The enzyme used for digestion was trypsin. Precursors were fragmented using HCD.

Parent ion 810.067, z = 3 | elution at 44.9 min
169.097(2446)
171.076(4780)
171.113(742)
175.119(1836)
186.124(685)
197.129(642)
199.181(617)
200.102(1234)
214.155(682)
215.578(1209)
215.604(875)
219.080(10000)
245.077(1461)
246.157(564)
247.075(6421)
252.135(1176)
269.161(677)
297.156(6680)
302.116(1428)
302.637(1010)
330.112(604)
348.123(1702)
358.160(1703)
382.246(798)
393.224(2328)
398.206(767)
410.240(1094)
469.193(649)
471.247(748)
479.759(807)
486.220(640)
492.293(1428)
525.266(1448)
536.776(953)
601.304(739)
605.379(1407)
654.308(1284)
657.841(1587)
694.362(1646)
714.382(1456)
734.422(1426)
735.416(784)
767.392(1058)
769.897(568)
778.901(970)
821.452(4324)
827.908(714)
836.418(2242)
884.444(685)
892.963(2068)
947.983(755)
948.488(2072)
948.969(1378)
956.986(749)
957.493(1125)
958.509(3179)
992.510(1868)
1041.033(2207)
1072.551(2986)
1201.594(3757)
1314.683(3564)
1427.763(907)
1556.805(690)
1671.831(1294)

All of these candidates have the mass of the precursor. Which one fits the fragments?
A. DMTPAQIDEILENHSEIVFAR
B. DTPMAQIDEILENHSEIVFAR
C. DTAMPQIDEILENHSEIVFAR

A, that is, DMTPAQIDEILENHSEIVFAR.

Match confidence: 99%
Marked peaks:
mz,ion
219.080,a2
297.156,internal PAQ
247.075,b2
821.452,y7
1201.594,y10
1314.683,y11
958.509,y8
1072.551,y9
169.097,internal PA
393.224,y3
836.418,y14 2+
1041.033,y18 2+
948.488,y16-NH3 2+
892.963,y15 2+
992.510,y17 2+
175.119,y1
358.160,internal IDE
348.123,b3
694.362,y18 3+
657.841,y11 2+
245.077,internal DE
714.382,y12 2+
525.266,internal PAQID
492.293,y4
734.422,y6
605.379,y5
1671.831,y14
654.308,internal PAQIDE
200.102,internal AQ
957.493,y16 2+ iso1
410.240,internal PAQI
778.901,y13 2+
536.776,y9 2+
1427.763,y12
479.759,y8 2+
398.206,internal TPAQ
947.983,y16-H2O 2+
956.986,y16 2+
471.247,y8-NH3 2+
601.304,y10 2+
827.908,y14-NH3 2+
1556.805,y13
884.444,y15-NH3 2+
486.220,internal QIDE
330.112,b3-H2O
769.897,y13-H2O 2+
246.157,y2